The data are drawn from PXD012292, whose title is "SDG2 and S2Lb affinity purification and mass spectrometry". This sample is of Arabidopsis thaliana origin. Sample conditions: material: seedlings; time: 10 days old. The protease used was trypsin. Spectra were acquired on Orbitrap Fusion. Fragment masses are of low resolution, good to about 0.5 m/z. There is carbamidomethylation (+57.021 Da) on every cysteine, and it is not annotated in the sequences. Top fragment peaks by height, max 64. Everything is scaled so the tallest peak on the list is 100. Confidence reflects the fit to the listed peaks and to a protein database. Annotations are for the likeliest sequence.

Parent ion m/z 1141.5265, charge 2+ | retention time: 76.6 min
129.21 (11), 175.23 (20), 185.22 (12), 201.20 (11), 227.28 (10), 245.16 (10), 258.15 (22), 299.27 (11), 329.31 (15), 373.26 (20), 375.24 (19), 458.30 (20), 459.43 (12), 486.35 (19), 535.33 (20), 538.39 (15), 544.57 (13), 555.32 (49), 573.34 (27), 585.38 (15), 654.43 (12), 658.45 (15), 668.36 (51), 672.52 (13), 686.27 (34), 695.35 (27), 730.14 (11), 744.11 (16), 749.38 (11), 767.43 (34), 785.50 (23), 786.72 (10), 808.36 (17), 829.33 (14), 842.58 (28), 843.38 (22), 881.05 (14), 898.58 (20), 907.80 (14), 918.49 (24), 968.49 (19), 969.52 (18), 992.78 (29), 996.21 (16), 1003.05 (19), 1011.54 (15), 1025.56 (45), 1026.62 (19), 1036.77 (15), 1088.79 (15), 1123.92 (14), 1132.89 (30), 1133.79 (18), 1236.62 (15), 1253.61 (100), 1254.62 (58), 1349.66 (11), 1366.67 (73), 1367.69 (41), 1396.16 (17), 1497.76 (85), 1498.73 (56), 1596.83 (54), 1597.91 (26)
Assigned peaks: 175.23 = y1+, 201.20 = b2+, 258.15 = b3+, 329.31 = b4+, 375.24 = y3+, 458.30 = b5+, 535.33 = y4+, 555.32 = b6-H2O+, 573.34 = b6+, 658.45 = a7+, 668.36 = b7-H2O+, 686.27 = b7+, 695.35 = y5+, 749.38 = y12++, 767.43 = b8-H2O+, 785.50 = b8+, 808.36 = y6+, 898.58 = b9-H2O+, 968.49 = y7+, 1011.54 = b10-H2O+, 1025.56 = y8+, 1026.62 = y8+ M+1, 1132.89 = prec-H2O++, 1236.62 = y10-NH3+, 1253.61 = y10+, 1254.62 = y10+ M+1, 1349.66 = y11-NH3+, 1366.67 = y11+, 1367.69 = y11+ M+1, 1497.76 = y12+, 1498.73 = y12+ M+1, 1596.83 = y13+, 1597.91 = y13+ M+1
Peptide: SIGAEDIVMLNNGCLCCTVR
ID confidence: 0.99
Other contenders: none
Precursor error: +2.7 ppm
Neutral mass: 2281.038 Da
Residues the ladder does not order: S1-I2, T18-V19